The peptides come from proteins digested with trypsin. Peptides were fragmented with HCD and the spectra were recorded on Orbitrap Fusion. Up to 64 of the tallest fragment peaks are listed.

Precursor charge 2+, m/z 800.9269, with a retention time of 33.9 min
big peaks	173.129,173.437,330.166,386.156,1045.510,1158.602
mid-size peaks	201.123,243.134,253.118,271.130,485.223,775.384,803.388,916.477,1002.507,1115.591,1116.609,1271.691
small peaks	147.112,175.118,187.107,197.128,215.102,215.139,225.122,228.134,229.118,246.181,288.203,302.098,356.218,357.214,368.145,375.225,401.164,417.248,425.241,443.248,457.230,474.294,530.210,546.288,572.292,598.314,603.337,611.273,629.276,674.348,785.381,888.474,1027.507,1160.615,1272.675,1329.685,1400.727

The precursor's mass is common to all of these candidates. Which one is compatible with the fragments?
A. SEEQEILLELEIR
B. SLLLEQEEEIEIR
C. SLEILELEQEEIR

SLEILELEQEEIR, listed as C.

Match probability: 0.99
Interpreted peaks: y1 175.118 | y2 288.203 | y3 417.248 | y4 546.288 | y5 674.348 | y6 803.388 | y7 916.477 | y8 1045.510 | y9 1158.602 | y10 1271.691 | y11 1400.727 | b2 201.123 | b3 330.166 | b4 443.248 | y6-18 785.381 | y8-18 1027.507 | b4-18 425.241 | a2 173.129 | int. LEI 356.218